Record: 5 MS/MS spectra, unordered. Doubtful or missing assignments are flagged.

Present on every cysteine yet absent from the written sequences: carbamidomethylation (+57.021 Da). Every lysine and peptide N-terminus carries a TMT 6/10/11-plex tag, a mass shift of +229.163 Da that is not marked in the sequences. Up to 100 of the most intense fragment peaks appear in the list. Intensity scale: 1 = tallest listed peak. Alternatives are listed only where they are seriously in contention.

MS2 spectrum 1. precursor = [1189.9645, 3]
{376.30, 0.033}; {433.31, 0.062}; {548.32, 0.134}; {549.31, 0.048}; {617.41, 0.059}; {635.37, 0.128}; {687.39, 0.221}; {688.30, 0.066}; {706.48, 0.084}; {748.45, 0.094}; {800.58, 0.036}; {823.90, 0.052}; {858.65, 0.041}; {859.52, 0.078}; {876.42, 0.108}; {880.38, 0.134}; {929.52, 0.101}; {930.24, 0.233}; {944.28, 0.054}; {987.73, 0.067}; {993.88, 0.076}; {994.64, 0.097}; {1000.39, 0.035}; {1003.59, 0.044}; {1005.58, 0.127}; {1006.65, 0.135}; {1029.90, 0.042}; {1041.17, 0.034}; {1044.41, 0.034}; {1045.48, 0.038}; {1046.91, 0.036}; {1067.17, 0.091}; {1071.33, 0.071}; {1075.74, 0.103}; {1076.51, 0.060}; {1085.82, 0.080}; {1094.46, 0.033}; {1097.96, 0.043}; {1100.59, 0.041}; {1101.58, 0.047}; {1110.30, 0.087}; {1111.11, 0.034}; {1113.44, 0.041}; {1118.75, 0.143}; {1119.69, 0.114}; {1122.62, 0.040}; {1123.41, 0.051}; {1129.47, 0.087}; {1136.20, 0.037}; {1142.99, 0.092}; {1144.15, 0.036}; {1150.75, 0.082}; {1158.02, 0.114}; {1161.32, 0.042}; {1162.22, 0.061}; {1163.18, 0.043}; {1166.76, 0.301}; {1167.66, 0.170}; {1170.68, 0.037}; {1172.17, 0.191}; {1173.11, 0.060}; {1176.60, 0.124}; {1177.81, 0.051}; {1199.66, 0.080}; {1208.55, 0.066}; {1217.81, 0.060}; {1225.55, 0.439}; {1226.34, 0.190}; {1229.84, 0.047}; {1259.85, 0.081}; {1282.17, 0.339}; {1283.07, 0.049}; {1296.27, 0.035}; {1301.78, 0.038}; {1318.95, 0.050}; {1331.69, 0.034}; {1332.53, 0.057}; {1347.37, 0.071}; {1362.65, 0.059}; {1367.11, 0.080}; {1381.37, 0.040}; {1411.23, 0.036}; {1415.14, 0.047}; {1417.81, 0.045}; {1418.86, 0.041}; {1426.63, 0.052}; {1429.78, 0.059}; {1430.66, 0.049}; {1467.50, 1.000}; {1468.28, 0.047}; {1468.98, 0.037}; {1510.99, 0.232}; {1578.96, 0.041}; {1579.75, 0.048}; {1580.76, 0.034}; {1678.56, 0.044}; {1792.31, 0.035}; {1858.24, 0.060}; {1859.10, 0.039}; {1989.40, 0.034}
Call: VGETAPPNAYTVTDLVEYSIVIEQLSN[Deamidated]GK via the M+1 peak (confidence 0.65) / anything else (confidence 0.35)
Peak labels: 376.30 y1; 433.31 y2; 548.32 y3; 635.37 y4; 748.45 y5; 876.42 y6; 1005.58 y7; 1118.75 y8; 1217.81 y9; 1417.81 y11; 687.39 b5; 1429.78 b12; 880.38 b15^2; 929.52 b16^2; 1075.74 b18^2; 1225.55 b21^2; 1282.17 b22^2; 617.41 y4-18; 859.52 y6-17; 1100.59 y8-18; 1101.58 y8-17; 1199.66 y9-18; 1166.76 b20-18^2; 1110.30 b19-18^2 or y18-18^2; 549.31 y3 isotope; 688.30 b5 isotope; 1119.69 y8 isotope; 1418.86 y11 isotope; 1430.66 b12 isotope

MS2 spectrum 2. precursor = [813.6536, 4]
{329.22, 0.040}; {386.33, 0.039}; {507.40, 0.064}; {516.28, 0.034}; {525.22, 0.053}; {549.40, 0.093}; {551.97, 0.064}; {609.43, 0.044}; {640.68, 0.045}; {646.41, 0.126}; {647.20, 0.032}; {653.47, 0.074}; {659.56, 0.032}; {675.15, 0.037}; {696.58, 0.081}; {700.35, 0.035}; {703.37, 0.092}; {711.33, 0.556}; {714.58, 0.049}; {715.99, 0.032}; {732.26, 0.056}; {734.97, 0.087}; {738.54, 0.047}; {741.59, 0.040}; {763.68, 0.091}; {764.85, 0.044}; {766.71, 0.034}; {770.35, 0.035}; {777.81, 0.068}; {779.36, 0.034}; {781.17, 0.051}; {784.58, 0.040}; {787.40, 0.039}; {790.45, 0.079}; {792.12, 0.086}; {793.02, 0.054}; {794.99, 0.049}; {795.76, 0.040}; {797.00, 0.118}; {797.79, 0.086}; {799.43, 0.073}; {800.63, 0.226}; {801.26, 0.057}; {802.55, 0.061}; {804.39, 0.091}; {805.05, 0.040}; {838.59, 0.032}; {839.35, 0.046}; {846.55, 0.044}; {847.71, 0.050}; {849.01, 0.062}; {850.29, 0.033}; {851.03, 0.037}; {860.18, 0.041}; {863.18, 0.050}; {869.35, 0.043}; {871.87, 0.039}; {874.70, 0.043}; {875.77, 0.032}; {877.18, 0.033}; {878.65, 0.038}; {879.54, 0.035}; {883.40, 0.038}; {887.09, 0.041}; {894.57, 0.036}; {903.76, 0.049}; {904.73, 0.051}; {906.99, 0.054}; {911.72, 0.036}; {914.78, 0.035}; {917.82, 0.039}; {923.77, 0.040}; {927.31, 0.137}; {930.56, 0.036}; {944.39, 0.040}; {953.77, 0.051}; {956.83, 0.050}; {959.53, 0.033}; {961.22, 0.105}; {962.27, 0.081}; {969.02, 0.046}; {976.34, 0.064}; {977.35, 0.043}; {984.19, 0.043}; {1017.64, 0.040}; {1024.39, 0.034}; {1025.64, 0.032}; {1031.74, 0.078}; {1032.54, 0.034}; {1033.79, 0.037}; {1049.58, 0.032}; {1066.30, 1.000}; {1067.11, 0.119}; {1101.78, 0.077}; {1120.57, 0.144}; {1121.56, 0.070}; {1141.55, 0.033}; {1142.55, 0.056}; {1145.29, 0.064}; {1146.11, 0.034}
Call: VGPYGSGDSAPLNEAMAVLQHHDAVTGTAR via the M+1 peak (confidence 0.65) / VGPYGSGDSAPLN[Deamidated]EAMAVLQHHDAVTGTAR (confidence 0.15) / VGPYGSGDSAPLNEAMAVLQ[Deamidated]HHDAVTGTAR (confidence 0.05) / anything else (confidence 0.15)
Source protein: Alpha-mannosidase (Man2b1, F7FG85)
Peak labels (first sequence): 804.39 y15^2; 961.22 y18^2; 1066.30 y20^2; 711.33 y20^3; 734.97 y21^3; 646.41 b4; 703.37 b5; 1049.58 b9; 1120.57 b10; 1121.56 b10 isotope

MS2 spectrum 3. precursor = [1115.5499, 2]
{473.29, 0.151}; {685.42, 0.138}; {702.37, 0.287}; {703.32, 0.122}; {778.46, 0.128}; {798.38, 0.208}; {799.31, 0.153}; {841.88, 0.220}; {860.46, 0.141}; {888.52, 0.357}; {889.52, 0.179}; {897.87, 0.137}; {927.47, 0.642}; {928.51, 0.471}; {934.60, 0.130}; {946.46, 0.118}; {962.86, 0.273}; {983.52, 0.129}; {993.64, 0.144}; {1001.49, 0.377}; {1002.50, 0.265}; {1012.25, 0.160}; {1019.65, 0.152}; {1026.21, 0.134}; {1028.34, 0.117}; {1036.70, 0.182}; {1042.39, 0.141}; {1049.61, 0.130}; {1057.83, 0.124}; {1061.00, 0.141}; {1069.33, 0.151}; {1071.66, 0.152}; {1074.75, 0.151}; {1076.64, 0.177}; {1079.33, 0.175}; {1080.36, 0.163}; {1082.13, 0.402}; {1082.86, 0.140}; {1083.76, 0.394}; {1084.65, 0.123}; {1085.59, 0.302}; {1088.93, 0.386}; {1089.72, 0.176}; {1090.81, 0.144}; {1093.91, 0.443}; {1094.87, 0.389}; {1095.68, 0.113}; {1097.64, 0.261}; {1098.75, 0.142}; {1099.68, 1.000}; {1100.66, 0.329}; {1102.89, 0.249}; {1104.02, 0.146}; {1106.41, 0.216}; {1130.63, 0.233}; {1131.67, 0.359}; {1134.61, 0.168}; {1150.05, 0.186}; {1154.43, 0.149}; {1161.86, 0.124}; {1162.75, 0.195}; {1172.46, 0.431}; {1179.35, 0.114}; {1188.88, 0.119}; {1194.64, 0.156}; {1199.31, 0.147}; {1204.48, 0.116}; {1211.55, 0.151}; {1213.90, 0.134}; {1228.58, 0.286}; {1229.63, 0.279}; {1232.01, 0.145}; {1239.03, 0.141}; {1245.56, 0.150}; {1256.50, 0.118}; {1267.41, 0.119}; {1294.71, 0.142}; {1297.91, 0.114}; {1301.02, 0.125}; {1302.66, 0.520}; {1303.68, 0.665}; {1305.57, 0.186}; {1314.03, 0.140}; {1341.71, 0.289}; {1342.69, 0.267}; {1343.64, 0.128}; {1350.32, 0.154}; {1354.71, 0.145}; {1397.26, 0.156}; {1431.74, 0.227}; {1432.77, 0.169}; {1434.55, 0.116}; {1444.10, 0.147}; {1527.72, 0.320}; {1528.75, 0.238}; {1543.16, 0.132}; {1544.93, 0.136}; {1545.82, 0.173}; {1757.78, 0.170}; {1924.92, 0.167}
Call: GWTQWIEGDELHLEMR via the M+1 peak (confidence 0.95)
Cleavages seen: 8 of 15; Source protein: Retinol-binding protein 1 (Rbp1, P02696)
Peak labels: 798.38 y6; 927.47 y7; 1042.39 y8; 1099.68 y9; 1228.58 y10; 1341.71 y11; 1527.72 y12; 473.29 b2; 702.37 b4; 888.52 b5; 1001.49 b6; 1130.63 b7; 1302.66 b9; 1431.74 b10; 1211.55 y10-17; 1924.92 y15-18; 983.52 b6-18; 860.46 a5; 685.42 b4-17 or y5; 703.32 b4 isotope; 889.52 b5 isotope; 928.51 y7 isotope; 1002.50 b6 isotope; 1100.66 y9 isotope; 1229.63 y10 isotope; 1342.69 y11 isotope; 1432.77 b10 isotope; 1528.75 y12 isotope

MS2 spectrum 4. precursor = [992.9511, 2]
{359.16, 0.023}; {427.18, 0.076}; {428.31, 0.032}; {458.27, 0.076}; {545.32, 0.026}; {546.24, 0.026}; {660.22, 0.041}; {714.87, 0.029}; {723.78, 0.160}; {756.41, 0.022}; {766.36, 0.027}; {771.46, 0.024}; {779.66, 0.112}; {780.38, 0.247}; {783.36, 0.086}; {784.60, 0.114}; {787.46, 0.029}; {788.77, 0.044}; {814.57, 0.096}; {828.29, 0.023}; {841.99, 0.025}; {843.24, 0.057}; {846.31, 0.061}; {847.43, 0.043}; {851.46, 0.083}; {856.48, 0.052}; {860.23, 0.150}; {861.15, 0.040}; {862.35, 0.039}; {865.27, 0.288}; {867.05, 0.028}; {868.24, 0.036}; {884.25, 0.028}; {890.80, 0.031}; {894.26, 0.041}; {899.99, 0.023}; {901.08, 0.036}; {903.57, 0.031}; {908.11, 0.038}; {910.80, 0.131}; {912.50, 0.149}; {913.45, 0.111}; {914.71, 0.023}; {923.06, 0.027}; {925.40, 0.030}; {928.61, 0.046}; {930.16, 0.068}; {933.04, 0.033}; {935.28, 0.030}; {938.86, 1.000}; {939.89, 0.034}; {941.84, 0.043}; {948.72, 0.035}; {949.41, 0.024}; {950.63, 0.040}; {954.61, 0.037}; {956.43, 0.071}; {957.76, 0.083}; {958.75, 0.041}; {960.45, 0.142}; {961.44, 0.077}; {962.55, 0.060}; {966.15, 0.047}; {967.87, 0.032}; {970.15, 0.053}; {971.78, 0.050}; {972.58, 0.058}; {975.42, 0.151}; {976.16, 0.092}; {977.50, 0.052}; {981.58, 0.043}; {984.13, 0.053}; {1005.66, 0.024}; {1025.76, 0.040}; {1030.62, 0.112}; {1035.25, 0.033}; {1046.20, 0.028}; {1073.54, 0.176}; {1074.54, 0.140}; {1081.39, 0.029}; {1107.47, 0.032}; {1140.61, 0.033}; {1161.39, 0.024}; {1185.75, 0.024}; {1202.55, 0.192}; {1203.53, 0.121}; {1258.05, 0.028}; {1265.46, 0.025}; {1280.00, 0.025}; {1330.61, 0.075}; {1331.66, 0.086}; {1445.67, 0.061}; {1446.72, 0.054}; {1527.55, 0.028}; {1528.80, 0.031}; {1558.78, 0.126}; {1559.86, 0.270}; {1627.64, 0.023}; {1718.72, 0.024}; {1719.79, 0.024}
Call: EVSDGENLEQDLCTF (confidence 0.99)
Precursor error: -2.9 ppm; Cleavages seen: 10 of 14; Source protein: Phosphatidylinositol 3-kinase catalytic subunit type 3 (Pik3c3, O88763)
Peak labels: 427.18 y3; 783.36 y6; 912.50 y7; 1527.55 y13; 359.16 b1; 458.27 b2; 545.32 b3; 960.45 b7; 1073.54 b8; 1202.55 b9; 1330.61 b10; 1445.67 b11; 1558.78 b12; 1718.72 b13; 766.36 y6-17; 913.45 y7 isotope; 961.44 b7 isotope; 1074.54 b8 isotope; 1203.53 b9 isotope; 1446.72 b11 isotope; 1719.79 b13 isotope

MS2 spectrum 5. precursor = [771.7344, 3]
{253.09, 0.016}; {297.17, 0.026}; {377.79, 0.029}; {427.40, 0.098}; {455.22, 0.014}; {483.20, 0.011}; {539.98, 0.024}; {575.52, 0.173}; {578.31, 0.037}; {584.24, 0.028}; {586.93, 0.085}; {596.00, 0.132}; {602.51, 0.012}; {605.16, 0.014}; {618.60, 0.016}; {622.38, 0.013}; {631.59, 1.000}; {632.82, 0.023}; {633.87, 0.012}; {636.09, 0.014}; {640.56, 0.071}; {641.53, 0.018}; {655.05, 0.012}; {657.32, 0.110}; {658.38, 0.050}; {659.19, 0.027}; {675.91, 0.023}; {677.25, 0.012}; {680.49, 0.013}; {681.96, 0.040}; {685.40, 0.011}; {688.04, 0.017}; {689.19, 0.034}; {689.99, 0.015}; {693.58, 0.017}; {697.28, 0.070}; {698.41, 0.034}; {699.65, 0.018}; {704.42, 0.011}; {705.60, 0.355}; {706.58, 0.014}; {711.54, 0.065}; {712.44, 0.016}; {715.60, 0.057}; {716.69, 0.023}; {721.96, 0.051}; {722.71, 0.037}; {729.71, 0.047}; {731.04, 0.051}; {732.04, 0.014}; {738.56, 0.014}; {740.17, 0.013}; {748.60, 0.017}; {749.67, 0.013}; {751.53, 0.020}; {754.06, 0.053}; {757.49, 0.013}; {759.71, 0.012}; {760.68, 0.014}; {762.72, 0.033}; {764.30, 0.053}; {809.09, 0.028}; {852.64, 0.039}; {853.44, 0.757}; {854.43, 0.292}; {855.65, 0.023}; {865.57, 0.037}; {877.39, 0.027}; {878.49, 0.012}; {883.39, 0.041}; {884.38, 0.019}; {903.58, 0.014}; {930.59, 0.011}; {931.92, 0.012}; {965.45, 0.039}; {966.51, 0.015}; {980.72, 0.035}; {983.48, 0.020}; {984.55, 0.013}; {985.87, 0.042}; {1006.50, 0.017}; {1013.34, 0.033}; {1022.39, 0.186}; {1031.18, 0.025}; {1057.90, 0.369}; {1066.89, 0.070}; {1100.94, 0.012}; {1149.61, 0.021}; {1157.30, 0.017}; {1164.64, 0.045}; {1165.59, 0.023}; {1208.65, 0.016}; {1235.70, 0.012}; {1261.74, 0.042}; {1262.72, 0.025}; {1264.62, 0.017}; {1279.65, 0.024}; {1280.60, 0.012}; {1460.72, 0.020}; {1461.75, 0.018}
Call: NPSEPVPQAPALWIETTAY (confidence 0.99)
Precursor error: -3.4 ppm; Cleavages seen: 8 of 18
Peak labels: 584.24 y5; 697.28 y6; 883.39 y7; 1164.64 y10; 1460.72 y13; 657.32 b4; 853.44 b6; 427.40 b6^2; 1149.61 b9; 575.52 b9^2; 809.09 b13^2; 980.72 b16^2; 1031.18 b17^2; 1057.90 b18-18^2; 1022.39 b17-18^2 or b17-17^2; 658.38 b4 isotope; 698.41 y6 isotope; 854.43 b6 isotope; 884.38 y7 isotope; 1165.59 y10 isotope; 1461.75 y13 isotope

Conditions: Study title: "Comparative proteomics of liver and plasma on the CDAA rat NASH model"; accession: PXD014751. Derived from Rattus norvegicus. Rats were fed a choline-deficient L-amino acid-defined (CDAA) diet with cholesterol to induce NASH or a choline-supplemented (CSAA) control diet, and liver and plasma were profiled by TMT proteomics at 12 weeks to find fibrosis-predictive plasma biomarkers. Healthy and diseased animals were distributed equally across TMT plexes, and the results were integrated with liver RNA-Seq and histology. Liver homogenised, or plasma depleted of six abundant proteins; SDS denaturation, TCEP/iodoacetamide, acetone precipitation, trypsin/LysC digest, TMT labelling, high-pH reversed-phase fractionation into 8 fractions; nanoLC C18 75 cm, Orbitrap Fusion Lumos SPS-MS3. The sample: strain: Han Wistar (RjHan:WI); time: 12 weeks on diet; diet: CDAA and CSAA animals mixed in one TMT plex. Peptides were produced with trypsin as the protease. Note that the data were acquired on Orbitrap Fusion Lumos with CID fragmentation. Fragments were measured at unit resolution, so match them within 0.5 m/z.